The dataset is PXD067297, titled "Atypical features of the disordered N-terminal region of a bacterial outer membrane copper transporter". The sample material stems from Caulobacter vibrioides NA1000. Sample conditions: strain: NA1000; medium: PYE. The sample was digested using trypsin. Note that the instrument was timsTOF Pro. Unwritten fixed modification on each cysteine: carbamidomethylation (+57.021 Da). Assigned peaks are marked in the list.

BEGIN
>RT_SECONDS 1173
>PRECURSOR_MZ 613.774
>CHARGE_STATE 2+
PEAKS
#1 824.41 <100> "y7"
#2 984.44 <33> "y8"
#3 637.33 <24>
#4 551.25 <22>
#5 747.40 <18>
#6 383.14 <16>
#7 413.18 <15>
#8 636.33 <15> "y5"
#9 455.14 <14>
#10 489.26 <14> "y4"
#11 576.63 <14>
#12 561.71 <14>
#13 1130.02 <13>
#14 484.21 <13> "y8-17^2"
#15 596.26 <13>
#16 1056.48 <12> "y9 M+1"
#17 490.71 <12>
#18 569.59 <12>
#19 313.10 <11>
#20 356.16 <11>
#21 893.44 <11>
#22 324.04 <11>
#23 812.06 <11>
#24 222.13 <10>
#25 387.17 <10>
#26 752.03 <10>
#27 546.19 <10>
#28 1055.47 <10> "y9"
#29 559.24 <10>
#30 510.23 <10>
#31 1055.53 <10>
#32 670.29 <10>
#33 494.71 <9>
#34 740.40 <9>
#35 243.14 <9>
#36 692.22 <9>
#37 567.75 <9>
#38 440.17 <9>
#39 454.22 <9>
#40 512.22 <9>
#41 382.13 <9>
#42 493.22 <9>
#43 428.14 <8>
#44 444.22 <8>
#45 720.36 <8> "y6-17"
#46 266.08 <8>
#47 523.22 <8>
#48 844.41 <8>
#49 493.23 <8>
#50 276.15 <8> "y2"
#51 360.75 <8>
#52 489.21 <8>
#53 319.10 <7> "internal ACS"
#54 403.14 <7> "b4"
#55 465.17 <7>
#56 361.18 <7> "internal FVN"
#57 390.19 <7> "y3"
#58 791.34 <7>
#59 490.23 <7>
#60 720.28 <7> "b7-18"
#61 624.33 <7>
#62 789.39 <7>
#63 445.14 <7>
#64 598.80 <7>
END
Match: GNACSTFVNEK
How sure: secure
PTMs: only the fixed ones | Molecular formula: C50H79N15O19S | Theoretical neutral mass: 1225.5397 Da | Intensity explained: 32% | Bond coverage: 7 of 10 | Protein match: Uncharacterized protein (CCNA_01861, A0A0H3C9A4) | Residues whose order the peaks leave open: G1-N2, S5-T6, E10-K11